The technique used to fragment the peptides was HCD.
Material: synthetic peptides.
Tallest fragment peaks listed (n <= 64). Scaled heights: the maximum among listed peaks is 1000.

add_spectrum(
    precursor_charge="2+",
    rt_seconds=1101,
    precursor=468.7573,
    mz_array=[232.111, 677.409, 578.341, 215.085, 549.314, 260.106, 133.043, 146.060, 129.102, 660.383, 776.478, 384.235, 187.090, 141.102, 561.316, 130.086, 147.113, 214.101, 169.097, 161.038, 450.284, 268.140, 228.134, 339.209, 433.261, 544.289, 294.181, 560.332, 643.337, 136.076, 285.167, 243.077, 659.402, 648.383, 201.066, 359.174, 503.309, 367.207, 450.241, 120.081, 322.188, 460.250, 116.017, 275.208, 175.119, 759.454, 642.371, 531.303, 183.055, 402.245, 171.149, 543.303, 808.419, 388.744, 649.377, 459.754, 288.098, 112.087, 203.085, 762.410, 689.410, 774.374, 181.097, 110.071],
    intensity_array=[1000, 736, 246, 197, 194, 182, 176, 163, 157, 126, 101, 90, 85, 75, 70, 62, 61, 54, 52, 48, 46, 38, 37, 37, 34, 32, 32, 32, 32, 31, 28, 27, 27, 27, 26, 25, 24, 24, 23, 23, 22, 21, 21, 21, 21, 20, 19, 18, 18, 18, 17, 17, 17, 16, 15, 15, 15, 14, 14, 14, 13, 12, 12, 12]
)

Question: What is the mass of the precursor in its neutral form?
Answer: 935.500 Da, the result of (m/z minus 1.00728) times 2.

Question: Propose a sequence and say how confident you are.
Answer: C[+57.0215]VVQRFK (prob. 99%)

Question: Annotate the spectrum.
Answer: {"a2": 232.11, "y5": 677.41, "y4": 578.34, "b2": 260.11, "a1": 133.04, "y1-H2O": 129.10, "y5-NH3": 660.38, "y6": 776.48, "internal VQR": 384.24, "y4-NH3": 561.32, "y1-NH3": 130.09, "y1": 147.11, "y3": 450.28, "internal VQ": 228.13, "y5²⁺": 339.21, "y3-NH3": 433.26, "y2": 294.18, "y4-H2O": 560.33, "b5": 643.34, "internal QR": 285.17, "b3": 359.17, "imm F": 120.08, "p-NH3²⁺": 460.25, "y6-NH3": 759.45, "internal VQRF": 531.30, "y6²⁺": 388.74, "p-H2O²⁺": 459.75, "imm R-NH3": 112.09}

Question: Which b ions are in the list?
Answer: b2, b3 and b5.

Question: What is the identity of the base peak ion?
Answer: Ion: a2. m/z: 232.111. Corresponds to the first 2 residues (CV), charge 1+, minus CO.

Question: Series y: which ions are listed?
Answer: y1, y2, y3, y4, y5 and y6.

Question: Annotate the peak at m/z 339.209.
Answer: m/z: 339.209 | Ion: y5²⁺ | Description: the last 5 residues (VQRFK), charge 2+